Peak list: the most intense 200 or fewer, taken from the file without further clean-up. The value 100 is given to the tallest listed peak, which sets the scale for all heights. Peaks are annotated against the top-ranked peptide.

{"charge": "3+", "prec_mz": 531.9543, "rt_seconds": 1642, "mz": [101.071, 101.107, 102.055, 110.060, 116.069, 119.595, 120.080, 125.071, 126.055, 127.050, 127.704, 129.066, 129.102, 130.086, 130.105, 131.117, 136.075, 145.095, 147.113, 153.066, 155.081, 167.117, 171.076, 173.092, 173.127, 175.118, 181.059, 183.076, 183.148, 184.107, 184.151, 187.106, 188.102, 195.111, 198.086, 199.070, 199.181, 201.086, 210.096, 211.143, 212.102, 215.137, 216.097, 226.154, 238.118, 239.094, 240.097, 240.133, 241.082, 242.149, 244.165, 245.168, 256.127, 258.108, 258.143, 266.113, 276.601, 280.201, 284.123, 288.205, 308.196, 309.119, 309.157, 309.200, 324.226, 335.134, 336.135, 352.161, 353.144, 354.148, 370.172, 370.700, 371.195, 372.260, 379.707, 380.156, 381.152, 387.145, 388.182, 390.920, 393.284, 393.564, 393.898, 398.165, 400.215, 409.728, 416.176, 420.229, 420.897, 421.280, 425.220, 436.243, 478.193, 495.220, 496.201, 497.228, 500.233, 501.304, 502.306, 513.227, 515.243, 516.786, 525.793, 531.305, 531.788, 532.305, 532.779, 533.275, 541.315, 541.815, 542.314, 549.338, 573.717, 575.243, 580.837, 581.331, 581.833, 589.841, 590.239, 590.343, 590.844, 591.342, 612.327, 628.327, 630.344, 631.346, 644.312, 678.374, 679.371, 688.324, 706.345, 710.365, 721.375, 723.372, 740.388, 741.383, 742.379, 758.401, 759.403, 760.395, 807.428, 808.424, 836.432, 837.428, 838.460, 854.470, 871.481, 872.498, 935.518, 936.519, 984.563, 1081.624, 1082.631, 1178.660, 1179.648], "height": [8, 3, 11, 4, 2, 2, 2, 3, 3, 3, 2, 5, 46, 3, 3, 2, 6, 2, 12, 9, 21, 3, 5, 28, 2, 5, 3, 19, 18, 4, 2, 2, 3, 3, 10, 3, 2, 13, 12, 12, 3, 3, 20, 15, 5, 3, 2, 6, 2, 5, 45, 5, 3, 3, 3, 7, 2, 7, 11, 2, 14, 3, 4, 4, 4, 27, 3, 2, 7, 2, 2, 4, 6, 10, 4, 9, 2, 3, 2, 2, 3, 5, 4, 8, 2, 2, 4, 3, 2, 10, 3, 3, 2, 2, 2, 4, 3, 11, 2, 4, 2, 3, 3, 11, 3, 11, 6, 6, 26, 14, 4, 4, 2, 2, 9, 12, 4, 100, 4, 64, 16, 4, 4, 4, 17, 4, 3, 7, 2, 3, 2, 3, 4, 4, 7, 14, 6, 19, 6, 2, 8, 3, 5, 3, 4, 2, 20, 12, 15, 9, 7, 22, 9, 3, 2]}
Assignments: 101.071 is immonium Q; 101.107 is immonium K; 102.055 is a1; 129.102 is y1-H2O; 130.086 is y1-NH3; 130.105 is y1-H2O 13C; 147.113 is y1; 167.117 is int. PP-CO; 173.092 is a2; 183.076 is b2-H2O; 183.148 is int. PI-CO; 184.107 is int. NP-CO; 184.151 is int. PI-CO 13C; 188.102 is int. TN-CO; 195.111 is int. PP; 198.086 is int. TN-H2O; 201.086 is b2; 211.143 is int. PI; 212.102 is int. NP; 216.097 is int. TN; 226.154 is y2-H2O; 240.097 is int. QE-H2O; 240.133 is int. EK-H2O; 242.149 is y4-H2O²⁺; 244.165 is y2; 245.168 is y2 13C; 258.108 is int. QE; 258.143 is int. EK; 284.123 is b3-H2O; 308.196 is int. PPI; 309.157 is int. NPP; 309.200 is int. PPI 13C; 324.226 is int. PII; 370.700 is y6-H2O²⁺; 371.195 is y6-NH3²⁺; 372.260 is y3; 379.707 is y6²⁺; 388.182 is a4; 398.165 is b4-H2O; 416.176 is b4; 421.280 is int. PPII; 436.243 is y7²⁺; 495.220 is b5-H2O; 496.201 is b5-NH3; 500.233 is int. IQEE; 501.304 is y4; 502.306 is y4 13C; 513.227 is b5; 515.243 is int. QEEK; 541.315 is y9²⁺; 541.815 is y9²⁺ 13C; 542.314 is y9²⁺ 13C2; 549.338 is int. PPIIQ; 580.837 is y10-H2O²⁺; 581.331 is y10-NH3²⁺; 581.833 is y10-NH3²⁺ 13C; 589.841 is y10²⁺; 590.343 is y10²⁺ 13C; 590.844 is y10²⁺ 13C2; 591.342 is y10²⁺ 13C3; 612.327 is y5-H2O; 630.344 is y5; 631.346 is y5 13C; 706.345 is b7-NH3; 710.365 is int. PIIQEE; 723.372 is b7; 740.388 is y6-H2O; 741.383 is y6-NH3; 758.401 is y6; 759.403 is y6 13C; 871.481 is y7; 984.563 is y8; 1081.624 is y9; 1082.631 is y9 13C
Proposed sequence: EATNPPIIQEEKPK
Assignment confidence: near certain, 99%
Elemental formula: C70H116N18O24 | Calculated mass: 1592.8410 Da | Share of listed intensity explained: 69% | Bond coverage: 11 of 13 | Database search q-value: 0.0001 | Species: Mus musculus | Observed mass: 1592.841 Da | Order taken from the database: E1-A2, T3-N4

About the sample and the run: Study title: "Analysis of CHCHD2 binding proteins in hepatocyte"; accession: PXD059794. The sample is from Mus musculus. Conditions of this sample: material: primary hepatocytes; genotype: overexpression of human CHCHD2 (adenovirus); extract: co-immunoprecipitation eluate. Protease: trypsin. Acquisition was done on Q Exactive HF.